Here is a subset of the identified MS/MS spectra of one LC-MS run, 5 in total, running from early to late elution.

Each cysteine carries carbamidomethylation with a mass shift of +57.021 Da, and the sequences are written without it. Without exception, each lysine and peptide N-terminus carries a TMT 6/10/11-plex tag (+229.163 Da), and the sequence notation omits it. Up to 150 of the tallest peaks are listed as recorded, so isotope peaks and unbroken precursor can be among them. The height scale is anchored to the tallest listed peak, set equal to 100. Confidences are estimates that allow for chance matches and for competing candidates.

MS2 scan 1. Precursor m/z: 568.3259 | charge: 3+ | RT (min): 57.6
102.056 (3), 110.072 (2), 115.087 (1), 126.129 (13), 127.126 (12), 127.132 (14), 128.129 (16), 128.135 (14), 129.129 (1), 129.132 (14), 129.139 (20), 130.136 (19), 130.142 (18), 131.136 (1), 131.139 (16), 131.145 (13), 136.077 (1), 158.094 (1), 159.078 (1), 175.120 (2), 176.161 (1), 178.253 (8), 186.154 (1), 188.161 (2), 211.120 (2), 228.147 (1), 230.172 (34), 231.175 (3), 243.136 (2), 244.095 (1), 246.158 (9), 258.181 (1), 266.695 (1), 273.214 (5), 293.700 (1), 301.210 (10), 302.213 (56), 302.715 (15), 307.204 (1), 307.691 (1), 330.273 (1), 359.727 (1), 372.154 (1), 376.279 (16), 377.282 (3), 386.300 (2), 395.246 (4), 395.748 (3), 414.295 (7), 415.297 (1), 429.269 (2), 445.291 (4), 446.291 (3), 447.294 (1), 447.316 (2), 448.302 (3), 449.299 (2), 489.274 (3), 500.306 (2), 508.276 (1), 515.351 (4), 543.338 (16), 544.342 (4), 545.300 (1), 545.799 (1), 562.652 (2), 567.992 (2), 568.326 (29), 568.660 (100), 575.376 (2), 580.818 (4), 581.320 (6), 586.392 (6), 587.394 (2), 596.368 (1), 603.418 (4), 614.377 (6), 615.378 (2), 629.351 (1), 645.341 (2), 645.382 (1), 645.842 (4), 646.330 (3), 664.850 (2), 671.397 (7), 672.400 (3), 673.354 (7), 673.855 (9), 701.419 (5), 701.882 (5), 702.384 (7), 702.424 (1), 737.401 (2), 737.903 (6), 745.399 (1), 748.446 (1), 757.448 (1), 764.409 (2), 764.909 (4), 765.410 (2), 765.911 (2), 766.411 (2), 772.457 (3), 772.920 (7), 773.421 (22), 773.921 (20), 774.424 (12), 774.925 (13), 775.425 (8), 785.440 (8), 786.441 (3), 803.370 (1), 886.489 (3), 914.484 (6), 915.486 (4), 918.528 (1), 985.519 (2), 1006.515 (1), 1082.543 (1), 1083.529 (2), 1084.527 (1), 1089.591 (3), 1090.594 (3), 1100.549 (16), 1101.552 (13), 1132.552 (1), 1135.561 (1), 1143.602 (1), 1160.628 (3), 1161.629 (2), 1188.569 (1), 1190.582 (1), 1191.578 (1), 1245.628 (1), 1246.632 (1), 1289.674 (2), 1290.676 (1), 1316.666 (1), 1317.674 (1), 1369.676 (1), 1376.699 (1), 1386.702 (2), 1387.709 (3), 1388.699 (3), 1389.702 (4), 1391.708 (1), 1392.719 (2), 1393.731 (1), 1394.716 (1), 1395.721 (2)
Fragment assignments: y1 +K at 376.279, y2++ +R at 266.695, y3 +A at 603.418, y3++ at 302.213, y4++ +D at 359.727, y5++ +A at 395.246, y6 +E at 918.528, y8 +GN at 1089.591, y8++ at 545.300, y9 +A at 1160.628, y9++ at 580.818, y10 +E at 1289.674, y10++ at 645.341, y11++ +L at 701.882, b1 +A at 301.210, b2 +L at 414.295, b3 +E at 543.338, b4 +A at 614.377, b5 +G at 671.397, b6 +N at 785.440, b7 +E at 914.484, b8 +A at 985.519, b9 +D at 1100.549, y2-NH3 at 515.351, y2-NH3++ at 258.181, y3-NH3 at 586.392, y3-NH3++ at 293.700, y4-NH3 at 701.419, y5-NH3 at 772.457, y7-NH3++ at 508.276, y9-NH3 at 1143.602, b4-H2O at 596.368, b9-H2O at 1082.543, b9-NH3 at 1083.529, a1 at 273.214, a2 at 386.300, a6 at 757.448, a7 at 886.489, parent-NH3+++ at 562.652, parent+++ at 568.326, internal AR at 228.147, internal LE at 243.136, internal NE at 244.095, internal EAGN at 372.154, immonium E at 102.056, intact tag at 230.172, reporter ion at 126.129, reporter ion at 127.126, reporter ion at 127.132, reporter ion at 128.129, reporter ion at 128.135, reporter ion at 129.129, reporter ion at 129.132, reporter ion at 129.139, reporter ion at 130.136, reporter ion at 130.142, reporter ion at 131.136, reporter ion at 131.139, reporter ion at 131.145, intact tag 13C at 231.175, y3++ 13C at 302.715, y1 13C at 377.282, y5++ 13C at 395.748, b2 13C at 415.297, b3 13C at 544.342, y8++ 13C at 545.799, y3-NH3 13C at 587.394, b4 13C at 615.378, b5 13C at 672.400, y11++ 13C at 702.384, y4-NH3 13C at 702.424, b6 13C at 786.441, b7 13C at 915.486, b9-NH3 13C at 1084.527, y8 13C at 1090.594, b9 13C at 1101.552, y9 13C at 1161.629, y10 13C at 1290.676
Likeliest peptide: ALEAGNEADARK, probability 99%
Modifications: only the fixed ones | Share of listed intensity explained: 61% | Cleavages seen: 11 of 11 | Organism: Desulfitobacterium hafniense | Observed mass: 1701.956 Da

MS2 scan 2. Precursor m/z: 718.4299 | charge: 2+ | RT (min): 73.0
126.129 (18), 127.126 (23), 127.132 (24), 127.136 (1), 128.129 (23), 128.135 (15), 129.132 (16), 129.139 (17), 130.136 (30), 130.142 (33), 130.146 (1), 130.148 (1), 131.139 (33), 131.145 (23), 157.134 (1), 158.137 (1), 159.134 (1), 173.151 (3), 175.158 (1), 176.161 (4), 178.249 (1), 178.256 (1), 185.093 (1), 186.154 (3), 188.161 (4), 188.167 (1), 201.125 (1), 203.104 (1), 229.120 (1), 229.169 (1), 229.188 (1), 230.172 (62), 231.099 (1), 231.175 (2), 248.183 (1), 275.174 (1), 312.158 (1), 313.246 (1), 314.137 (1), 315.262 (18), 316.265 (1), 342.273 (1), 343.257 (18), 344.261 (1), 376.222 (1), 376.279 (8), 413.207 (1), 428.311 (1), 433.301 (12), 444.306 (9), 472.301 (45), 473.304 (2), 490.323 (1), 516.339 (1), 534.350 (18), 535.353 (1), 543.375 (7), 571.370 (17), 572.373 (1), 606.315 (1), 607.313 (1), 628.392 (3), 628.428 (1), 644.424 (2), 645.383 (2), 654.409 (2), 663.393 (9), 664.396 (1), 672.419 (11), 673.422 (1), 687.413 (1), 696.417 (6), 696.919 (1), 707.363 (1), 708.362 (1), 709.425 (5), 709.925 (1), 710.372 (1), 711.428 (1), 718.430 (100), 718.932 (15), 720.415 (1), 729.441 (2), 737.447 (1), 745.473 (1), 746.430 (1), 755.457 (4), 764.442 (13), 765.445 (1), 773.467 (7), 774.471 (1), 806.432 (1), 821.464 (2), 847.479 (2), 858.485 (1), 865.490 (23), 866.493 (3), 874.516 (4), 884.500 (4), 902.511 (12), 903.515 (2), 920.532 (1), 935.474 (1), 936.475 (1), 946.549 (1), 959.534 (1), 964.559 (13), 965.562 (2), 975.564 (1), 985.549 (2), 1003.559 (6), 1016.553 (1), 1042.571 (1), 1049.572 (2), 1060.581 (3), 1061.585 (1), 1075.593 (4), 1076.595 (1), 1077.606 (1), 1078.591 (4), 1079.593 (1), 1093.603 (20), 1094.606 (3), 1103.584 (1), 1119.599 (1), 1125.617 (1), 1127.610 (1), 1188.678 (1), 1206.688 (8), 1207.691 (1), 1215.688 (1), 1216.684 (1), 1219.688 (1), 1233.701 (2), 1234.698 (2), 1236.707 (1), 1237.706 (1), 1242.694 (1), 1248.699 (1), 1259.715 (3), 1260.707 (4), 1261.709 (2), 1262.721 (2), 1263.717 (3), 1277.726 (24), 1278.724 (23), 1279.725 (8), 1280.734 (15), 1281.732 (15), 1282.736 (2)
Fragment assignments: y1 +K at 376.279, y2 +G at 433.301, y3 +T at 534.350, y4 +E at 663.393, y5 +T at 764.442, y6 +T at 865.490, y7 +V at 964.559, y8 +E at 1093.603, b1 +I at 343.257, b2 +E at 472.301, b3 +V at 571.370, b4 +T at 672.419, b5 +T at 773.467, b6 +E at 902.511, b7 +T at 1003.559, b8 +G at 1060.581, y3-H2O at 516.339, y4-H2O at 645.383, y5-H2O at 746.430, y6-H2O at 847.479, y7-H2O at 946.549, y8-H2O at 1075.593, b4-H2O at 654.409, b5-H2O at 755.457, b6-H2O at 884.500, b7-H2O at 985.549, b8-H2O at 1042.571, a1 at 315.262, a2 at 444.306, a3 at 543.375, a4 at 644.424, a5 at 745.473, a6 at 874.516, a7 at 975.564, parent-H2O++ at 709.425, parent++ at 718.430, internal TT-H2O at 185.093, internal VT at 201.125, internal TT at 203.104, internal EV at 229.120, internal TE at 231.099, intact tag at 230.172, reporter ion at 126.129, reporter ion at 127.126, reporter ion at 127.132, reporter ion at 127.136, reporter ion at 128.129, reporter ion at 128.135, reporter ion at 129.132, reporter ion at 129.139, reporter ion at 130.136, reporter ion at 130.142, reporter ion at 130.146, reporter ion at 130.148, reporter ion at 131.139, reporter ion at 131.145, intact tag 13C at 231.175, a1 13C at 316.265, b1 13C at 344.261, b2 13C at 473.304, y3 13C at 535.353, b3 13C at 572.373, y4 13C at 664.396, b4 13C at 673.422, parent-H2O++ 13C at 709.925, parent++ 13C at 718.932, y5 13C at 765.445, b5 13C at 774.471, y6 13C at 866.493, b6 13C at 903.515, y7 13C at 965.562, b8 13C at 1061.585, y8-H2O 13C at 1076.595, y8-H2O 13C2 at 1077.606, y8 13C at 1094.606
Likeliest peptide: IEVTTETGK, probability 99%
Modifications: only the fixed ones | Share of listed intensity explained: 80% | Cleavages seen: 8 of 8 | Organism: Desulfitobacterium hafniense | Observed mass: 1434.845 Da

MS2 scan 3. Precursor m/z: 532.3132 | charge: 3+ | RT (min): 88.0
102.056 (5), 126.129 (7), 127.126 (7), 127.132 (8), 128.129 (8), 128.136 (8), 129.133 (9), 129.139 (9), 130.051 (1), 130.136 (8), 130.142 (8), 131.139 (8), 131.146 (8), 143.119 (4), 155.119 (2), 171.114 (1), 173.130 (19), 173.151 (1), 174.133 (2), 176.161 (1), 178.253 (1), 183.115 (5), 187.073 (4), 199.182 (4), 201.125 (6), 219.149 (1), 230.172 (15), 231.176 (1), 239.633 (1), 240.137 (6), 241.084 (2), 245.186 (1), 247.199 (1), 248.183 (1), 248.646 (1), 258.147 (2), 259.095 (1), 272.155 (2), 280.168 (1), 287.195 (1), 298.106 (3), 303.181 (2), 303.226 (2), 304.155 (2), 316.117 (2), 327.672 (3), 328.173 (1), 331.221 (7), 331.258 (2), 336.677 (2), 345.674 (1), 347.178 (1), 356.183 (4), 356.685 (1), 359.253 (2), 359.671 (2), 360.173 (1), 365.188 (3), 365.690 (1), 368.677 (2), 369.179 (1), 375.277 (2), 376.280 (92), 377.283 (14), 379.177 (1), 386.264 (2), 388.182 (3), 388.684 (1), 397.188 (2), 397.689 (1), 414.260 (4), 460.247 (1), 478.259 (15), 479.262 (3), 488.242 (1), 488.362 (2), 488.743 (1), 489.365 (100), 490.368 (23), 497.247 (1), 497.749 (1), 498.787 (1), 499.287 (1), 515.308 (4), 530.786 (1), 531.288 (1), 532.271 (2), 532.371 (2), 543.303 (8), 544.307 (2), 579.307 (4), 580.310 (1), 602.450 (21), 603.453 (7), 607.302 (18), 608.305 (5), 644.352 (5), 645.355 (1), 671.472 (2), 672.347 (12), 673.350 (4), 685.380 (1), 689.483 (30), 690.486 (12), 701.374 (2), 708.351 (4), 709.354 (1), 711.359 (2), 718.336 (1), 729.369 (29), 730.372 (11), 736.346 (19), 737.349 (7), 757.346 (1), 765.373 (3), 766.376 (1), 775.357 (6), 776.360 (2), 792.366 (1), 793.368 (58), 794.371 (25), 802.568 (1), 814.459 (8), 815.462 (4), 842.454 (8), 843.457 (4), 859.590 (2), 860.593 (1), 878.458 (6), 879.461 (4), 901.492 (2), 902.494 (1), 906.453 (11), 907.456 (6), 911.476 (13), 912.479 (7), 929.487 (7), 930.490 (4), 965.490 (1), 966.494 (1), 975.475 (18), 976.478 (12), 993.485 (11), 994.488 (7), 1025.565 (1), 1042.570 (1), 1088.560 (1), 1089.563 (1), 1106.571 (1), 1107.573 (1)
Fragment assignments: y1 +K at 376.280, y2 +I at 489.365, y2++ at 245.186, y3 +L at 602.450, y4 +S at 689.483, y5 +L at 802.568, y6 +G at 859.590, b1 +T at 331.221, b2 +M(+15.99) at 478.259, b3 +E at 607.302, b4 +E at 736.346, b5 +G at 793.368, b6 +L at 906.453, b7 +S at 993.485, b8 +L at 1106.571, y1-NH3 at 359.253, y4-H2O at 671.472, b2-CH4SO at 414.260, b2-H2O at 460.247, b3-CH4SO at 543.303, b4-CH4SO at 672.347, b4-H2O at 718.336, b5-CH4SO at 729.369, b5-H2O at 775.357, b6-CH4SO at 842.454, b7-CH4SO at 929.487, b7-H2O at 975.475, b8-CH4SO at 1042.570, b8-H2O at 1088.560, a1 at 303.226, a3 at 579.307, a4 at 708.351, a5 at 765.373, a6 at 878.458, a7 at 965.490, internal GL-CO at 143.119, internal GL at 171.114, internal LS-CO at 173.130, internal LS-H2O at 183.115, internal EG at 187.073, internal LS at 201.125, internal GLS-H2O at 240.137, internal EE-H2O at 241.084, internal GLS at 258.147, internal EE at 259.095, internal EEG-H2O at 298.106, internal EEG at 316.117, immonium E at 102.056, intact tag at 230.172, reporter ion at 126.129, reporter ion at 127.126, reporter ion at 127.132, reporter ion at 128.129, reporter ion at 128.136, reporter ion at 129.133, reporter ion at 129.139, reporter ion at 130.136, reporter ion at 130.142, reporter ion at 131.139, reporter ion at 131.146, internal LS-CO 13C at 174.133, intact tag 13C at 231.176, y1 13C at 377.283, b2 13C at 479.262, y2 13C at 490.368, b3-CH4SO 13C at 544.307, a3 13C at 580.310, y3 13C at 603.453, b3 13C at 608.305, b4-CH4SO 13C at 673.350, y4 13C at 690.486, a4 13C at 709.354, b5-CH4SO 13C at 730.372, b4 13C at 737.349, a5 13C at 766.376, b5-H2O 13C at 776.360, b5 13C at 794.371, b6-CH4SO 13C at 843.457, y6 13C at 860.593, a6 13C at 879.461, b6 13C at 907.456, b7-CH4SO 13C at 930.490, a7 13C at 966.494, b7-H2O 13C at 976.478, b7 13C at 994.488, b8-H2O 13C at 1089.563, b8 13C at 1107.573
Likeliest peptide: TM(+15.99)EEGLSLIK, probability 99%
Modifications: oxidation on M2 | Share of listed intensity explained: 86% | Cleavages seen: 9 of 9 | Organism: Desulfitobacterium hafniense | Observed mass: 1593.918 Da

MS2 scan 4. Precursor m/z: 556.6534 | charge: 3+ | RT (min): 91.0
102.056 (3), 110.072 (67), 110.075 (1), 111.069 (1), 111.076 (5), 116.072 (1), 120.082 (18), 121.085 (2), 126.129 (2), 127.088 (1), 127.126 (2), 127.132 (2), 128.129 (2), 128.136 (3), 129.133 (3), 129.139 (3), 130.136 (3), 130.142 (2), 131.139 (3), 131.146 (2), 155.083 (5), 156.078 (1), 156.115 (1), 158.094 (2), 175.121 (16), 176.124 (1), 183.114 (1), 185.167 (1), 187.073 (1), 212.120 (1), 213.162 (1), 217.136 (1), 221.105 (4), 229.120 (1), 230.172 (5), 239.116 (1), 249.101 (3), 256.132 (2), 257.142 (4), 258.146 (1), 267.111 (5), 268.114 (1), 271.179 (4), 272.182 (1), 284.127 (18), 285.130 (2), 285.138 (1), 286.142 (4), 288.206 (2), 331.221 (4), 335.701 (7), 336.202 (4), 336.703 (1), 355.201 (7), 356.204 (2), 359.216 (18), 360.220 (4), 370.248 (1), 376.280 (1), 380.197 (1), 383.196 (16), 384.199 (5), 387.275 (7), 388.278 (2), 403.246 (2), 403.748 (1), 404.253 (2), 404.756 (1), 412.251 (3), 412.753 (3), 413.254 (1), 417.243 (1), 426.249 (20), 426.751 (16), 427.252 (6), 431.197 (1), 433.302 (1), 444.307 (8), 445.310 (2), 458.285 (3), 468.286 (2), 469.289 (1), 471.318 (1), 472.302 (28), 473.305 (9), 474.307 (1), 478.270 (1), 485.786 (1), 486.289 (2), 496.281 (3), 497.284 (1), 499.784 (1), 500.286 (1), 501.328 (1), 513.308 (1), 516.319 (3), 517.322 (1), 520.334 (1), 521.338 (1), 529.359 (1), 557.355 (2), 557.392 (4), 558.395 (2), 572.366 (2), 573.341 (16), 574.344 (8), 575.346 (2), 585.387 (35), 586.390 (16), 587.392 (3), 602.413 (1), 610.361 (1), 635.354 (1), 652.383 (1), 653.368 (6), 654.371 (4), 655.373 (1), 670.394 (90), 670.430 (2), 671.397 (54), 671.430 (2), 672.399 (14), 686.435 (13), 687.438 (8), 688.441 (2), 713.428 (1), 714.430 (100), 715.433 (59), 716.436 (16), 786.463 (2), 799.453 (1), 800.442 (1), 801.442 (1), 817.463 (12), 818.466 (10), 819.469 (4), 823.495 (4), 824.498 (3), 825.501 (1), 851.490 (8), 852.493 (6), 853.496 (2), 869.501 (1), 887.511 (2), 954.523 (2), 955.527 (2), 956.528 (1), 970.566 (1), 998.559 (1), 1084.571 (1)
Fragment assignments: y1 +R at 175.121, y2 +I at 288.206, y3 +V at 387.275, y4 +E at 516.319, y5 +G at 573.341, y6 +P at 670.394, y6++ at 335.701, y7 +F at 817.463, y8 +H at 954.523, b1 +E at 359.216, b2 +I at 472.302, b3 +L at 585.387, b4 +E at 714.430, b5 +H at 851.490, b5++ at 426.249, b6 +F at 998.559, b6++ at 499.784, y1-NH3 at 158.094, y2-NH3 at 271.179, y3-NH3 at 370.248, y6-H2O at 652.383, y6-NH3 at 653.368, y7-H2O at 799.453, y7-NH3 at 800.442, b5-H2O++ at 417.243, a1 at 331.221, a2 at 444.307, a4 at 686.435, a5 at 823.495, a6 at 970.566, internal PG-CO at 127.088, internal PG at 155.083, internal VI-CO at 185.167, internal GE at 187.073, internal VI at 213.162, internal EV at 229.120, internal EH-CO at 239.116, internal EH-H2O at 249.101, internal HF-CO at 257.142, internal EH at 267.111, internal PGE at 284.127, internal HF at 285.138, internal GEV at 286.142, internal LEH at 380.197, internal PGEV at 383.196, internal FPGE at 431.197, internal PGEVI at 496.281, immonium E at 102.056, immonium H at 110.072, immonium F at 120.082, intact tag at 230.172, reporter ion at 126.129, reporter ion at 127.126, reporter ion at 127.132, reporter ion at 128.129, reporter ion at 128.136, reporter ion at 129.133, reporter ion at 129.139, reporter ion at 130.136, reporter ion at 130.142, reporter ion at 131.139, reporter ion at 131.146, immonium H 13C at 111.076, immonium F 13C at 121.085, y1 13C at 176.124, internal HF-CO 13C at 258.146, internal EH 13C at 268.114, y2-NH3 13C at 272.182, internal PGE 13C at 285.130, y6++ 13C at 336.202, y6++ 13C2 at 336.703, b1 13C at 360.220, internal PGEV 13C at 384.199, y3 13C at 388.278, b5++ 13C at 426.751, b5++ 13C2 at 427.252, a2 13C at 445.310, b2 13C at 473.305, b2 13C2 at 474.307, internal PGEVI 13C at 497.284, b6++ 13C at 500.286, y4 13C at 517.322, y5 13C at 574.344, y5 13C2 at 575.346, b3 13C at 586.390, b3 13C2 at 587.392, y6-NH3 13C at 654.371, y6-NH3 13C2 at 655.373, y6 13C at 671.397, y6 13C2 at 672.399, a4 13C at 687.438, a4 13C2 at 688.441, b4 13C at 715.433, b4 13C2 at 716.436, y7-NH3 13C at 801.442, y7 13C at 818.466, y7 13C2 at 819.469, a5 13C at 824.498, a5 13C2 at 825.501, b5 13C at 852.493, b5 13C2 at 853.496, y8 13C at 955.527, y8 13C2 at 956.528
Likeliest peptide: EILEHFPGEVIR, probability 99%
Modifications: only the fixed ones | Share of listed intensity explained: 92% | Cleavages seen: 11 of 11 | Organism: Desulfitobacterium hafniense | Observed mass: 1666.938 Da

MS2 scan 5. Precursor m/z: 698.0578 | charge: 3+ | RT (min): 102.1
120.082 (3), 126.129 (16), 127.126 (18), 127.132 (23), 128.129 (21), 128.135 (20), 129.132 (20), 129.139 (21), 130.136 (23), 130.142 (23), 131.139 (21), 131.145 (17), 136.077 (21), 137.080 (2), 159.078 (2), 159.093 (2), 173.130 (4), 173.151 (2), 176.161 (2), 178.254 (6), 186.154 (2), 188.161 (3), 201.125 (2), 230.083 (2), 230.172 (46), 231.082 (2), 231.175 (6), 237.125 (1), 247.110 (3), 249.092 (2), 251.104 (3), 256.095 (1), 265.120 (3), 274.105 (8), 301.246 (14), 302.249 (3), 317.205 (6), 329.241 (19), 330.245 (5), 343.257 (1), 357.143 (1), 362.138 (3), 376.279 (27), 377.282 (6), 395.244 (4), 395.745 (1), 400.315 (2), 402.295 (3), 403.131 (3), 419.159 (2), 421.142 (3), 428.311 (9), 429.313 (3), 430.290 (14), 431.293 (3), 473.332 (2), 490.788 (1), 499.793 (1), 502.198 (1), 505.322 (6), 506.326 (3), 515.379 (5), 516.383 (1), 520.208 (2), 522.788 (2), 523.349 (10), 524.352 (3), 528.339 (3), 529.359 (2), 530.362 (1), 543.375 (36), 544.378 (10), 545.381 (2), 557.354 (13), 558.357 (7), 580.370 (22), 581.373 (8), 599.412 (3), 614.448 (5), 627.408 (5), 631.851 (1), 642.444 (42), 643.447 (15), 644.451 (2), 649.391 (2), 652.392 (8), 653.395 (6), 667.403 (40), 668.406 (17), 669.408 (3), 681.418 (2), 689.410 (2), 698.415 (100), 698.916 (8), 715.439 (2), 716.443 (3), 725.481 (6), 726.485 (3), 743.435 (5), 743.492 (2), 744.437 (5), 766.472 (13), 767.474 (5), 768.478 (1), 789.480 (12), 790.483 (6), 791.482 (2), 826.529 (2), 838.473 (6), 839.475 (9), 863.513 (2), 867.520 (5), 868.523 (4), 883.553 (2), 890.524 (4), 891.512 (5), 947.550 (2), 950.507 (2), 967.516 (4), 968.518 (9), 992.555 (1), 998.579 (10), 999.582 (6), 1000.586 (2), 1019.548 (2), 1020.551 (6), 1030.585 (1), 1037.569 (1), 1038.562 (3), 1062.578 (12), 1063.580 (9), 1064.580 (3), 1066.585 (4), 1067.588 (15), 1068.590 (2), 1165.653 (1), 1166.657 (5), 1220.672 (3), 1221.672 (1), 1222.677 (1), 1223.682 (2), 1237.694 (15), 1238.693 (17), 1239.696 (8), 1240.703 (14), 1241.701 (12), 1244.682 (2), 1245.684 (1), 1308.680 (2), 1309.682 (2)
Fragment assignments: y1 +K at 376.279, y2 +F at 523.349, y3 +G at 580.370, y4 +S at 667.403, y5 +V at 766.472, y6 +T at 867.520, y7 +Y at 1030.585, b1 +S at 317.205, b2 +L at 430.290, b3 +L at 543.375, b4 +V at 642.444, b5 +M(+15.99) at 789.480, b6 +T at 890.524, b7 +G at 947.550, b8 +D at 1062.578, y4-H2O at 649.391, b5-CH4SO at 725.481, b6-CH4SO at 826.529, b7-CH4SO at 883.553, b8-CH4SO at 998.579, b10-H2O at 1308.680, a2 at 402.295, a3 at 515.379, a4 at 614.448, internal TG at 159.078, internal TV-CO at 173.130, internal TV at 201.125, internal M(+15.99)T-H2O at 231.082, internal YT-CO at 237.125, internal YT-H2O at 247.110, internal M(+15.99)T at 249.092, internal TGD-H2O at 256.095, internal YT at 265.120, internal TGD at 274.105, internal M(+15.99)TGD at 421.142, immonium F at 120.082, immonium Y at 136.077, intact tag at 230.172, reporter ion at 126.129, reporter ion at 127.126, reporter ion at 127.132, reporter ion at 128.129, reporter ion at 128.135, reporter ion at 129.132, reporter ion at 129.139, reporter ion at 130.136, reporter ion at 130.142, reporter ion at 131.139, reporter ion at 131.145, immonium Y 13C at 137.080, intact tag 13C at 231.175, y1 13C at 377.282, b2 13C at 431.293, a3 13C at 516.383, y2 13C at 524.352, b3 13C at 544.378, b3 13C2 at 545.381, y3 13C at 581.373, b4 13C at 643.447, b4 13C2 at 644.451, y4 13C at 668.406, y4 13C2 at 669.408, b5-CH4SO 13C at 726.485, y5 13C at 767.474, y5 13C2 at 768.478, b5 13C at 790.483, b5 13C2 at 791.482, y6 13C at 868.523, b8-CH4SO 13C at 999.582, b8-CH4SO 13C2 at 1000.586, b8 13C at 1063.580, b8 13C2 at 1064.580, b10-H2O 13C at 1309.682
Likeliest peptide: SLLVM(+15.99)TGDYTVSGFK, probability 99%
Modifications: oxidation on M5 | Share of listed intensity explained: 62% | Cleavages seen: 14 of 14 | Organism: Desulfitobacterium hafniense | Observed mass: 2091.152 Da
Another precursor seems to contribute: VVEWFEK [z=2] - b2 at 428.311, y2 at 505.322, b3 at 557.354, y3 at 652.392, b4 at 743.435, y4 at 838.473, y5 at 967.516, b6 at 1019.548, y6 at 1066.585

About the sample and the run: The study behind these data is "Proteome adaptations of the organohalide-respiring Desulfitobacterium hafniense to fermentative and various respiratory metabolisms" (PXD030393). Organism of origin: Desulfitobacterium hafniense DCB-2. Recorded for this sample: strain: DCB-2; material: cells; extract: OFF-Gel peptide fraction; fraction: 02. The proteins had been digested by trypsin. Fragmentation was carried out by HCD, with Orbitrap Fusion Lumos as the instrument.